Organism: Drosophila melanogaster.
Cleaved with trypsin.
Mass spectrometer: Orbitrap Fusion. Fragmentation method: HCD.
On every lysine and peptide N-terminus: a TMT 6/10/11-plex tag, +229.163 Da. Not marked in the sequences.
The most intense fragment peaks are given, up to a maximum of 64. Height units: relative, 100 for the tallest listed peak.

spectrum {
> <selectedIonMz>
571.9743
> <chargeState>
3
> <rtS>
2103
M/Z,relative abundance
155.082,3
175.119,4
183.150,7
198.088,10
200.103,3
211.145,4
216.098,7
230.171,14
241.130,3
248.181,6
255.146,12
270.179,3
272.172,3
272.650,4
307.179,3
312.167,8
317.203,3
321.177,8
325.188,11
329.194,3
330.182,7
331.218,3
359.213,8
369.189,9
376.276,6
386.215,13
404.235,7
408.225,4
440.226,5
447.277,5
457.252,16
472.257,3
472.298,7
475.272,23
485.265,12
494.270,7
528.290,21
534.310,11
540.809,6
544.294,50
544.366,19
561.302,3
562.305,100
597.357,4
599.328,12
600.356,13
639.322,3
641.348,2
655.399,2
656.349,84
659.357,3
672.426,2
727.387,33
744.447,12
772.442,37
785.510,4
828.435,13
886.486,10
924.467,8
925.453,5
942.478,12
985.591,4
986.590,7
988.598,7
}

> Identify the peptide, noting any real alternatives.
1. SSASPLNTAGAAAGGPR (confident, 99%)

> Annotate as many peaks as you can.
y1	175.119
y2	272.172
y3	329.194
y4	386.215
y5	457.252
y6	528.290
y7	599.328
y8	656.349
y9	727.387
y10	828.435
y11	942.478
b1	317.203
b2	404.235
b3	475.272
b4	562.305
b5	659.357
b6	772.442
b7	886.486
y2-NH3	255.146
y3-NH3	312.167
y4-NH3	369.189
y5-NH3	440.226
y8-NH3	639.322
y11-H2O	924.467
y11-NH3	925.453
b4-H2O	544.294
b5-H2O	641.348
a3	447.277
a4	534.310
a6	744.447
int(GP)	155.082
int(PL-CO)	183.150
int(NT-H2O)	198.088
int(AGA)	200.103
int(PL)	211.145
int(NT)	216.098
int(PLN)	325.188
tag ion	230.171

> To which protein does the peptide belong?
Uncharacterized protein, isoform T (10737, B7YZL3), residues 117 to 133; the same sequence is also encoded elsewhere (other genes: 2).